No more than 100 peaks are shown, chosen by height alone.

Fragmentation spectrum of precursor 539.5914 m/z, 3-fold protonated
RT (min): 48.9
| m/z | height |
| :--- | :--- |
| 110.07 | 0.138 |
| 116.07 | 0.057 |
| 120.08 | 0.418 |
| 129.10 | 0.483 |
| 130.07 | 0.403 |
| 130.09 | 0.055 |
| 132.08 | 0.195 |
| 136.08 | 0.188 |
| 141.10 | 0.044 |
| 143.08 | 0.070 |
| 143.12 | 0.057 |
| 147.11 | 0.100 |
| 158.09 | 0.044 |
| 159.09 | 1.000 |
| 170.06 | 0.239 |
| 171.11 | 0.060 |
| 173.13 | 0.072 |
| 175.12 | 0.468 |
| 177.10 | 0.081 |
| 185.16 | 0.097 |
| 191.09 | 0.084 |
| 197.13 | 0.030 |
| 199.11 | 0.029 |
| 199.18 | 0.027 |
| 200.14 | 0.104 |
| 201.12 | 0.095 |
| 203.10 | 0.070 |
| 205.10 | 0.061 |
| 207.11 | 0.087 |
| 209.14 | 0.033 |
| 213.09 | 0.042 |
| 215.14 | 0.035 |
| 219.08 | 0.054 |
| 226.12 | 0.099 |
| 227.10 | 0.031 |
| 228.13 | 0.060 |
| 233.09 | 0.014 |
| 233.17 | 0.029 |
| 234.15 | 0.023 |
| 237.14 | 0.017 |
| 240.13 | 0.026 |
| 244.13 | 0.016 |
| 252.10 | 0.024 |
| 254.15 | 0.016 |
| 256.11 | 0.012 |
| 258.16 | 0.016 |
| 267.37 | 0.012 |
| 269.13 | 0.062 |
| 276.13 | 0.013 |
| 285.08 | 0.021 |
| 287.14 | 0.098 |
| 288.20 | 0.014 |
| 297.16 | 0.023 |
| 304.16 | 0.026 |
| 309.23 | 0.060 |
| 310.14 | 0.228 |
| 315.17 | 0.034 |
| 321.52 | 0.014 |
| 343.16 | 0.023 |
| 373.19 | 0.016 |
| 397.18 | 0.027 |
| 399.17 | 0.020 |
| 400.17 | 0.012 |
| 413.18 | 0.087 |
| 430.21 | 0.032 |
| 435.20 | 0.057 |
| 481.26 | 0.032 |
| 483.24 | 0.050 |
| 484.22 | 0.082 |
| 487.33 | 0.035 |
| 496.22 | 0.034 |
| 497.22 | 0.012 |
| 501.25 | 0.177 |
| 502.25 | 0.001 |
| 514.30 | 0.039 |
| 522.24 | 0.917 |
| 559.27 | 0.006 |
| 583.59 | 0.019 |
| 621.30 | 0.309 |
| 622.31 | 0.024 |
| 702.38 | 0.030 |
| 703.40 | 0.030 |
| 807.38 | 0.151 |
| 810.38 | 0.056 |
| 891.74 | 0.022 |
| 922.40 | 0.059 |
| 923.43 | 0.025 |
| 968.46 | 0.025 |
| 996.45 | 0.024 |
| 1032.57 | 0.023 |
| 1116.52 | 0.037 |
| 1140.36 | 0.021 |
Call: WDKAPPDWVSMER
Estimated confidence: 0.99
Also possible: n/a
Calculated monoisotopic mass: 1615.7453 Da
Matched intensity: 52%
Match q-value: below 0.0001
Protein match: Lipoprotein (FUT82_13800, A0A0B7GT51)
Position in protein: 39-51
Measured neutral mass: 1615.752 Da
Order not shown by the fragments: W1-K3
Peak assignments:
mz,ion
175.12,y1
304.16,y2
435.20,y3
522.24,y4
621.30,y5
807.38,y6
922.40,y7
1116.52,y9
430.21,b3
501.25,b4
810.38,b7
996.45,b8
158.09,y1-NH3
287.14,y2-NH3
413.18,b3-NH3
483.24,b4-H2O
484.22,b4-NH3
397.18,b7-NH3^2+
968.46,a8
191.09,internal SM-CO
200.14,internal KA
213.09,internal PD
219.08,internal SM
244.13,internal DK
310.14,internal PPD
315.17,internal DKA
373.19,internal WVS
399.17,internal PDW
496.22,internal PPDW
159.09,Imm-W
497.22,internal PPDW M+1
502.25,b4 M+1
622.31,y5 M+1

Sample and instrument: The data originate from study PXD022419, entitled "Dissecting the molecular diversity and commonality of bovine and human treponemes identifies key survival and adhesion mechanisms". Protease: trypsin. For these measurements the instrument was Q Exactive.